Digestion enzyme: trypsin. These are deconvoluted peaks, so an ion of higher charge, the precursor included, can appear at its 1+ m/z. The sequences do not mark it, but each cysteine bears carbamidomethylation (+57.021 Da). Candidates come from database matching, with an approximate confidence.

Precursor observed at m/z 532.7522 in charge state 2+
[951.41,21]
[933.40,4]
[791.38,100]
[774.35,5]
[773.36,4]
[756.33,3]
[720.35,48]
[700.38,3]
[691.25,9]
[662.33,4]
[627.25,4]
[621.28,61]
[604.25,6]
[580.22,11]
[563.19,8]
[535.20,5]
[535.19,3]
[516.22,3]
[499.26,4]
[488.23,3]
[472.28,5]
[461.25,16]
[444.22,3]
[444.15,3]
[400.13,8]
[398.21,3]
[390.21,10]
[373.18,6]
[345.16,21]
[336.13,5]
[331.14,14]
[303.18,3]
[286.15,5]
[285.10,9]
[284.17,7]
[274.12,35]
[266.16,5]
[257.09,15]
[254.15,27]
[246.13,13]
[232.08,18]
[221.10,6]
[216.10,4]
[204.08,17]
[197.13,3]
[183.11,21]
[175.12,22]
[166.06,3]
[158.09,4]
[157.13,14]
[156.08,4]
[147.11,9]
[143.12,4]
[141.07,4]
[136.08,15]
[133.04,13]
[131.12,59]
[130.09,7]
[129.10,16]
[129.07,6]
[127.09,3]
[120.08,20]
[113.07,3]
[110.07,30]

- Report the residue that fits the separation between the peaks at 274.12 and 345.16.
  The spacing of 71.04 matches alanine (A), whose residue mass is 71.04.

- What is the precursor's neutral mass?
  1063.490 Da, i.e. (m/z − 1.00728) × 2.

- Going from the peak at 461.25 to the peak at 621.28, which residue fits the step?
  The gap equals 160.03 and corresponds to cysteine (C) with carbamidomethylation, which has a residue mass of 160.03.

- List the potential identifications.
  LCAVCASQR
Match probability: 99%

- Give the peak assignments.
  175.12: y1 | 303.18: y2 | 390.21: y3 | 461.25: y4 | 621.28: y5 | 720.35: y6 | 791.38: y7 | 951.41: y8 | 274.12: b2 | 345.16: b3 | 158.09: y1-NH3 | 286.15: y2-NH3 | 373.18: y3-NH3 | 773.36: y7-H2O | 774.35: y7-NH3 | 933.40: y8-H2O | 246.13: a2 | 204.08: internal CA-CO | 216.10: internal SQ | 232.08: internal CA | 331.14: internal CAV | 133.04: Imm-C(cam)

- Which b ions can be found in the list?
  b2 and b3.

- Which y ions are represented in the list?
  y1, y2, y3, y4, y5, y6, y7 and y8.

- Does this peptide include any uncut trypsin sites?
  It has none.

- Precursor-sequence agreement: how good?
  Error -0.4 ppm vs. calculated m/z 532.7524.